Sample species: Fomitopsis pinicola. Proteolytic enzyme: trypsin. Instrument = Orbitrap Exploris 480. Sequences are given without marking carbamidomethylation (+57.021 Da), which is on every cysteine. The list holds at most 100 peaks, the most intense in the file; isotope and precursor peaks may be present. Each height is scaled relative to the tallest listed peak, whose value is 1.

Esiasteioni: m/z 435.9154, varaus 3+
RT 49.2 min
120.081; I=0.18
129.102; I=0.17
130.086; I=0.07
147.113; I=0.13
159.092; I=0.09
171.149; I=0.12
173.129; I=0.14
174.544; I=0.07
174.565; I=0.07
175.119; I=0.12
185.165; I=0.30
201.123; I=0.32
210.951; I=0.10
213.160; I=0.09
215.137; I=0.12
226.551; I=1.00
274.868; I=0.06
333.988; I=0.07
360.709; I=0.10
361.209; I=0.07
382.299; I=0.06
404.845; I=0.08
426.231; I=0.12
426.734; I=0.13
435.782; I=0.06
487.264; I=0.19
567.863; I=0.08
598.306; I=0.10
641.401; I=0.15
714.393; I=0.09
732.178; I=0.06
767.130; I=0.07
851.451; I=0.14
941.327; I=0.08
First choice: VLEIHVQPGWK [high]
Modifications: none | Calculated monoisotopic mass: 1304.7241 Da | Precursor mass error: +0.2 ppm | Intensity explained: 32% | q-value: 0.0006 | Residues the ladder does not order: V1-L2, E3-I4, V6-Q7, P8-W10
Peak annotations: 185.17 is a(2), 487.26 is y(4), 129.10 is y(1)-H2O, 851.45 is y(7), 426.73 is y(7)++ 13C, 147.11 is y(1), 426.23 is y(7)++, 159.09 is imm. W, 714.39 is y(6), 213.16 is b(2), 130.09 is y(1)-NH3